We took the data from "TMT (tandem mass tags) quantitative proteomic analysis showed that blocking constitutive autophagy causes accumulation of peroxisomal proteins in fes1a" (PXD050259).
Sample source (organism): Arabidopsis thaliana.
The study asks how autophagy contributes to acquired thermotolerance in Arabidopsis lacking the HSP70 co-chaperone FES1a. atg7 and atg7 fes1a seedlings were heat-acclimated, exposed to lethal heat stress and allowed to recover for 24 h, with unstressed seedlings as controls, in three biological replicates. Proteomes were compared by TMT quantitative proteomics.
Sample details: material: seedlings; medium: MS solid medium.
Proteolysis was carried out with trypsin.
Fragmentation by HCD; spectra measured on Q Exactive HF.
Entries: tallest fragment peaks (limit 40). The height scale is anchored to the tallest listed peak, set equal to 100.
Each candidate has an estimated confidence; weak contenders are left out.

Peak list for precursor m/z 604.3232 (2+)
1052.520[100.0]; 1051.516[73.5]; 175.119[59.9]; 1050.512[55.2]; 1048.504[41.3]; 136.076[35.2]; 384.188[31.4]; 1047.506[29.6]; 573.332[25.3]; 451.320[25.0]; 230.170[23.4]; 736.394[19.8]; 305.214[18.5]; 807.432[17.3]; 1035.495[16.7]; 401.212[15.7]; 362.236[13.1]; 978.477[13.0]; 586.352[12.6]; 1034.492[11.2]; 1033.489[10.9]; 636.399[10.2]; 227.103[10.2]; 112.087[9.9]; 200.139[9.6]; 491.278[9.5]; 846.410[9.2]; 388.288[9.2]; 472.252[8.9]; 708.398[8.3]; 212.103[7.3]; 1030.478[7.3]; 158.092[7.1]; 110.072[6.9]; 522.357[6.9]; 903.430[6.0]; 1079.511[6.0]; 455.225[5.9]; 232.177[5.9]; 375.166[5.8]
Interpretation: (tmtpro)-GPNYAPER
Match probability: 0.99
Competing matches: -
Mods: a TMTpro tag on the N-terminus | Chemical formula: C47[13C]7H83N13[15N]2O16 | Intensity explained: 36% | Bond coverage: 5 of 7 | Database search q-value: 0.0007 | Source protein: Phenylalanine--tRNA ligase alpha subunit, cytoplasmic (At4g39280, Q9T034) | Observed mass: 1206.632 Da | Residues whose order the peaks leave open: P2-N3, P6-E7
Explained peaks: y1 = 175.12 | Imm-Y = 136.08 | y3-17 = 384.19 | b3 = 573.33 | b4 = 736.39 | whole tag = 305.21 | b5 = 807.43 | y3 = 401.21 | b1 = 362.24 | Imm-R-17 = 112.09 | y7 = 846.41 | y4 = 472.25 | a4 = 708.40 | y1-17 = 158.09 | y4-17 = 455.23 | int PNY = 375.17